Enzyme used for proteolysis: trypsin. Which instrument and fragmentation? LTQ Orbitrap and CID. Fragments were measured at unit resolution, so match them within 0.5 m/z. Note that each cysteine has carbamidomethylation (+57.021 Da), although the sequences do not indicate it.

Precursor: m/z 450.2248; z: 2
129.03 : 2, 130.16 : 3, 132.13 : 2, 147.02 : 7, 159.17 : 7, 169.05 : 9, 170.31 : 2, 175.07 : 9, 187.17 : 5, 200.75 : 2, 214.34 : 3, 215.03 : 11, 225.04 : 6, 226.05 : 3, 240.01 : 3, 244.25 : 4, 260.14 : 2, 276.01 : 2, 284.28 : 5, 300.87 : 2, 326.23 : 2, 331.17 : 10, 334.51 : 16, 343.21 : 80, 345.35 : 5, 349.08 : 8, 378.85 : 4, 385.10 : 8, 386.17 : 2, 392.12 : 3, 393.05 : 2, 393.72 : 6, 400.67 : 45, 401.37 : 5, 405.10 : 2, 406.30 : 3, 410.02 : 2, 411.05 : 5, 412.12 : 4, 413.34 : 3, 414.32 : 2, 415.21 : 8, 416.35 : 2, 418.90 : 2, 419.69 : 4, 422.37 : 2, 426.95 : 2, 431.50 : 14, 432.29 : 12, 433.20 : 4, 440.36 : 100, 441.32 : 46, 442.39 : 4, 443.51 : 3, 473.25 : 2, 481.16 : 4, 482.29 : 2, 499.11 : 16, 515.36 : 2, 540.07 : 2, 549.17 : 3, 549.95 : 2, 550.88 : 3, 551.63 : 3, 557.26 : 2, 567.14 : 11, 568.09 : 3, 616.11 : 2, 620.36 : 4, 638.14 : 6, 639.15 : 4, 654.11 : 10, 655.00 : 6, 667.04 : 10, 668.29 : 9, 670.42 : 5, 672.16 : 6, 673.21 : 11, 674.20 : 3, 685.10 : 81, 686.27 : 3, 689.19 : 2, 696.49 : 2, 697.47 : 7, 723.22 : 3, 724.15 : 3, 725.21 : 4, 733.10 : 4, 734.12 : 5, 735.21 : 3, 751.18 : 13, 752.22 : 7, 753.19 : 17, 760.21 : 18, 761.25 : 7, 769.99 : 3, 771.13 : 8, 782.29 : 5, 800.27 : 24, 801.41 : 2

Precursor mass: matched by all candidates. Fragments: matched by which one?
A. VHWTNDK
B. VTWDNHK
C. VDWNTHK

C - VDWNTHK. b and y ions matched to peaks: 5 for A, 7 for B and 13 for C.

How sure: high
Explained peaks: [(685.10, "y5"), (343.21, "y5(2+)"), (400.67, "y6(2+)"), (800.27, "y6"), (753.19, "b6"), (499.11, "y4"), (215.03, "b2"), (668.29, "y5-NH3"), (385.10, "y3"), (147.02, "y1"), (782.29, "y6-H2O"), (481.16, "y4-H2O"), (686.27, "y5 isotope"), (801.41, "y6 isotope"), (129.03, "y1-H2O"), (386.17, "y3 isotope")]